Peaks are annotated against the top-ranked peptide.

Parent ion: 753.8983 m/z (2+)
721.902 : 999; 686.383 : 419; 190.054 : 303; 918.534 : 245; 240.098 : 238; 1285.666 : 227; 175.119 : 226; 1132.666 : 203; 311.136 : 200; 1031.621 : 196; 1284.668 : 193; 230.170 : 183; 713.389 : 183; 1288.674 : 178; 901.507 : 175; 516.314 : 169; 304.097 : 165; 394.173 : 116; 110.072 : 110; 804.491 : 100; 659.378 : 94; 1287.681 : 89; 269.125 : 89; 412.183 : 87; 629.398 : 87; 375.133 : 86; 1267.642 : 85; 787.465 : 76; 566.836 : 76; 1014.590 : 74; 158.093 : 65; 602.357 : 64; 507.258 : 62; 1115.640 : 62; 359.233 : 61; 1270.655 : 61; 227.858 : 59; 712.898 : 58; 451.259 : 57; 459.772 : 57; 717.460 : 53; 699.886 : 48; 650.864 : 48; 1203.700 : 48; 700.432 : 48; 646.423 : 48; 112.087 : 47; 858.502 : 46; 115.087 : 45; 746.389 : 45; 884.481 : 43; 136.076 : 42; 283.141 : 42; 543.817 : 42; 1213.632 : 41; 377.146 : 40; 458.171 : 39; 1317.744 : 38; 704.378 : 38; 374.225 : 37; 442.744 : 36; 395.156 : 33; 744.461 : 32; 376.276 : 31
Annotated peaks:
175.119: y(1)
646.423: y(4)
717.460: y(5)
804.491: y(6)
918.534: y(7)
459.772: y(7)^2
1031.621: y(8)
516.314: y(8)^2
1132.666: y(9)
566.836: y(9)^2
1203.700: y(10)
602.357: y(10)^2
1317.744: y(11)
659.378: y(11)^2
190.054: b(1)
304.097: b(2)
375.133: b(3)
158.093: y(1)-NH3
629.398: y(4)-NH3
700.432: y(5)-NH3
787.465: y(6)-NH3
901.507: y(7)-NH3
451.259: y(7)-NH3^2
1014.590: y(8)-NH3
1115.640: y(9)-NH3
650.864: y(11)-NH3^2
240.098: b(2)-CH4SO
311.136: b(3)-CH4SO
412.183: b(4)-CH4SO
458.171: b(4)-H2O
721.902: parent-CH4SO^2
112.087: immonium R-NH3
230.170: intact tag
Candidates: {"(+42.01)-M(+15.99)NATLNSAGGK(+229.16)R": "very strong, 99%"}
Elemental formula: C58[13C]4H108N19[15N]O21S
Precursor error: -0.2 ppm
Share of listed intensity explained: 64%
Backbone bonds with an ion: 9 of 11
Protein: Protein TAPT1 homolog (CG7218, Q9VED0)
Position in protein: 1-12
Species: Drosophila melanogaster
Residues the ladder does not order: G9-K11

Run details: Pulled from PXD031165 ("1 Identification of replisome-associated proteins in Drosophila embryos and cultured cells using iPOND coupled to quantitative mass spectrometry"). Sampled organism(s): Drosophila melanogaster. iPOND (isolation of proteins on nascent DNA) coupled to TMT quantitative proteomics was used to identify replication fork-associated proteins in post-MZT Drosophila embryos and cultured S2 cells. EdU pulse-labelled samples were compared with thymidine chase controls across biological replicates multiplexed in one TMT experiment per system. Recorded for this sample: extract: iPOND streptavidin pull-down of EdU-labelled nascent chromatin; multiplexed conditions: EdU pulse and thymidine chase replicates. The digest was prepared with trypsin. Fragmentation used: HCD.